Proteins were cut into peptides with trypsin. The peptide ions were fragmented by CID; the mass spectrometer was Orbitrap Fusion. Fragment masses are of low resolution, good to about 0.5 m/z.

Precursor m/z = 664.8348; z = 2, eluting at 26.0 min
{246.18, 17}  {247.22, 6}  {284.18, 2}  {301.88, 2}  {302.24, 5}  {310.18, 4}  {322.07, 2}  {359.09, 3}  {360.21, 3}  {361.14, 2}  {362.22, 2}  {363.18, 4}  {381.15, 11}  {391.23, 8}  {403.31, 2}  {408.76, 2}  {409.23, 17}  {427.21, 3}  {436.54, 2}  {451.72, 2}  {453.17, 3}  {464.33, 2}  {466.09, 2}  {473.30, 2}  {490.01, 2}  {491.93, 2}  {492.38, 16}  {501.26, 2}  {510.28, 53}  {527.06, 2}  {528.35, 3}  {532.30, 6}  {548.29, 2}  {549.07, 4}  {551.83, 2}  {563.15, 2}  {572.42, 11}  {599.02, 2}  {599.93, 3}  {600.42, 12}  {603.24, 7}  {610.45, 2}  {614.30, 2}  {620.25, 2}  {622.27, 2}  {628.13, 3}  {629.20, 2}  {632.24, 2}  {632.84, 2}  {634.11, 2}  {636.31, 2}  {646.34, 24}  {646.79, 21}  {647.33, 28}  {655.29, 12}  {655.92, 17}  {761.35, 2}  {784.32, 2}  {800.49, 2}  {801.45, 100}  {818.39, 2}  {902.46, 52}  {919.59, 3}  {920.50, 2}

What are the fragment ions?
y4 (532.30), y5 +A (603.24), y7 +PT (801.45), y8 +T (902.46), y10 2+ +TV (551.83), y11 2+ +P (600.42), b4 (427.21), b5 +T (528.35), y7-NH3 (784.32), y9-H2O 2+ (492.38), b3-H2O (310.18), b4-H2O (409.23), b5-H2O (510.28), p-H2O 2+ (655.92)

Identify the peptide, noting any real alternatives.
EPTVTPTAEQQK (0.99)

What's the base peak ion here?
m/z 801.45 = y7; the last 7 residues (PTAEQQK), charge 1+.